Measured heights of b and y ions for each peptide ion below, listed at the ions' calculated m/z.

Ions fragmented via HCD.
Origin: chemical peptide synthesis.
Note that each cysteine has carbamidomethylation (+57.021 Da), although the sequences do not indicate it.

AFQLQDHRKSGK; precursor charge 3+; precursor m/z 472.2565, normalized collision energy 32
147.113 3% (y_1),
204.134 4% (y_2),
219.113 27% (b_2),
291.166 9% (y_3),
347.171 10% (b_3),
356.714 50% (y_6(2+)),
414.228 9% (y_7(2+)),
419.261 4% (y_4),
460.255 4% (b_4),
478.257 20% (y_8(2+)),
534.799 100% (y_9(2+)),
575.362 4% (y_5),
598.828 91% (y_10(2+)),
672.363 29% (y_11(2+)),
712.421 21% (y_6),
827.448 11% (y_7),
955.507 9% (y_8),
1068.591 3% (y_9)

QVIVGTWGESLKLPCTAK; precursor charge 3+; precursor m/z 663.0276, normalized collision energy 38
147.113 13% (y_1),
218.150 10% (y_2),
228.134 24% (b_2),
319.198 13% (y_3),
341.218 8% (b_3),
479.228 9% (y_4),
509.292 2% (y_9(2+)),
576.281 100% (y_5),
602.324 8% (y_11(2+)),
689.365 29% (y_6),
695.363 10% (y_12(2+)),
745.887 3% (y_13(2+)),
774.398 11% (y_14(2+)),
817.460 18% (y_7),
823.932 3% (y_15(2+)),
885.466 1% (b_16(2+)),
930.544 7% (y_8),
1017.576 12% (y_9),
1146.619 5% (y_10),
1203.640 16% (y_11),
1389.719 2% (y_12)

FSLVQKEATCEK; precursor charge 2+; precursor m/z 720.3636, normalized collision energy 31
147.113 21% (y_1),
235.108 30% (b_2),
276.155 15% (y_2),
348.192 29% (b_3),
436.186 18% (y_3),
447.260 21% (b_4),
497.237 12% (y_8(2+)),
537.234 24% (y_4),
546.771 34% (y_9(2+)),
575.319 5% (b_5),
603.313 51% (y_10(2+)),
608.271 39% (y_5),
646.829 45% (y_11(2+)),
737.313 65% (y_6),
832.456 12% (b_7),
865.408 97% (y_7),
903.493 5% (b_8),
993.467 100% (y_8),
1004.541 3% (b_9),
1092.535 52% (y_9),
1205.620 17% (y_10),
1293.614 4% (b_11)

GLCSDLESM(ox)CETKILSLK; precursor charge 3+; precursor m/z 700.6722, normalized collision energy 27
147.113 8% (y_1),
171.113 21% (b_2),
260.197 5% (y_2),
331.143 25% (b_3),
347.229 12% (y_3),
418.175 2% (b_4),
460.313 8% (y_4),
533.202 4% (b_5),
546.310 3% (y_9(2+)),
573.397 4% (y_5),
619.828 7% (y_10(2+)),
646.286 2% (b_6),
663.344 31% (y_11(2+)),
727.865 34% (y_12(2+)),
784.407 34% (y_13(2+)),
802.540 4% (y_7),
841.921 41% (y_14(2+)),
885.437 100% (y_15(2+)),
931.582 2% (y_8),
965.452 81% (y_16(2+)),
1091.613 5% (y_9),
1238.648 2% (y_10),
1325.680 4% (y_11),
1454.723 2% (y_12)

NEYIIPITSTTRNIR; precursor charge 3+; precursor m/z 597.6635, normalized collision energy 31
175.119 7% (y_1),
244.093 20% (b_2),
407.156 22% (b_3),
474.765 2% (y_8(2+)),
520.240 3% (b_4),
531.307 2% (y_9(2+)),
579.833 100% (y_10(2+)),
636.375 59% (y_11(2+)),
692.917 59% (y_12(2+)),
774.449 79% (y_13(2+)),
838.970 3% (y_14(2+)),
1158.659 3% (y_10)

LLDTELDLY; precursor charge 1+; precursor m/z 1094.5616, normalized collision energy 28
227.175 13% (b_2),
295.165 5% (y_2),
342.202 32% (b_3),
443.250 18% (b_4),
523.276 3% (y_4),
572.293 71% (b_5),
685.377 30% (b_6),
800.404 100% (b_7),
913.488 24% (b_8)

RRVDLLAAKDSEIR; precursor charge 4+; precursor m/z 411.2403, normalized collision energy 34
157.108 3% (b_2(2+)),
175.119 21% (y_1),
252.642 1% (y_4(2+)),
264.156 97% (b_4(2+)),
288.203 48% (y_2),
313.210 1% (b_2),
320.698 26% (b_5(2+)),
377.240 65% (b_6(2+)),
380.228 20% (b_10(3+)),
409.239 2% (b_11(3+)),
409.722 2% (y_7(2+)),
412.759 100% (b_7(2+)),
417.246 13% (y_3),
445.241 3% (y_8(2+)),
448.277 40% (b_8(2+)),
501.783 2% (y_9(2+)),
504.278 50% (y_4),
512.325 9% (b_9(2+)),
527.305 3% (b_4),
569.838 2% (b_10(2+)),
619.305 59% (y_5),
640.389 2% (b_5),
747.400 5% (y_6),
753.473 3% (b_6),
818.437 2% (y_7),
824.510 3% (b_7),
889.474 2% (y_8)

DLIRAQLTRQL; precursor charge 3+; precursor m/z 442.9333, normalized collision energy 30
132.102 2% (y_1),
229.118 8% (b_2),
416.262 2% (y_3),
493.299 26% (y_8(2+)),
517.309 11% (y_4),
549.841 100% (y_9(2+)),
569.341 2% (b_5),
606.383 3% (y_10(2+)),
630.393 7% (y_5),
697.399 3% (b_6),
829.489 3% (y_7)

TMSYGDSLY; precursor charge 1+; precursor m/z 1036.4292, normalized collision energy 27
233.095 100% (b_2),
295.165 21% (y_2),
320.127 98% (b_3),
655.239 62% (b_6),
717.309 62% (y_6),
742.271 67% (b_7),
804.341 52% (y_7),
855.355 71% (b_8)

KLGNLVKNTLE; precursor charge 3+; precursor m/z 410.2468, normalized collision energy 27
148.060 100% (y_1),
242.186 3% (b_2),
261.145 4% (y_2),
299.208 3% (b_3),
413.251 10% (b_4),
434.274 7% (b_8(2+)),
484.798 31% (b_9(2+)),
526.335 21% (b_5),
541.340 4% (b_10(2+)),
604.330 15% (y_5),
625.403 26% (b_6),
753.498 10% (b_7)